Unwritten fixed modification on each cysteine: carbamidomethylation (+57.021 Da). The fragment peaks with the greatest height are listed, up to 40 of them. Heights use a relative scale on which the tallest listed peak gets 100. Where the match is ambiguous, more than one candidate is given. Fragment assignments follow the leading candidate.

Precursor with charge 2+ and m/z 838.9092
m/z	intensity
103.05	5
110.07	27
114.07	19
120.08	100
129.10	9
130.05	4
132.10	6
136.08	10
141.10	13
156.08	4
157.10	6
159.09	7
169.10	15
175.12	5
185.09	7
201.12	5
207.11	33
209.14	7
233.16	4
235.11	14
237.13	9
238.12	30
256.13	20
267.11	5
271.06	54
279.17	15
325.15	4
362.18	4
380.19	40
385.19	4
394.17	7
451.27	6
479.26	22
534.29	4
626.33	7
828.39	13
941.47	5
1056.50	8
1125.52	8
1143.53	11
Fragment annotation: immonium H (110.07); immonium F (120.08); y1 (132.10); int PA-CO (141.10); int SP-CO (157.10); int PA (169.10); int SP (185.09); int FS-CO (207.11); int HV-CO (209.14); int FS (235.11); int HV (237.13); int SPA-H2O (238.12); int SPA (256.13); int EH (267.11); y2 (279.17); b3-H2O (362.18); b3 (380.19); a4 (451.27); b4 (479.26); y5 (534.29); b5 (626.33); b7 (828.39); b8 (941.47); b9 (1056.50); b10-H2O (1125.52); b10 (1143.53)
Peptide: IEHVFSDLDSPASFI
Match confidence: 99%
Other possibilities: none close
Modified residues: none
Calculated monoisotopic mass: 1675.8094 Da
Mass error: -3.3 ppm
Share of listed intensity explained: 76%
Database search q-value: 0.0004
Source protein: Corticosteroid-binding globulin (Serpina6, P31211)
Residues whose order the peaks leave open: I1-H3, S6-D7, P11-S13

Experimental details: Origin (species): Rattus norvegicus. The protease used was trypsin.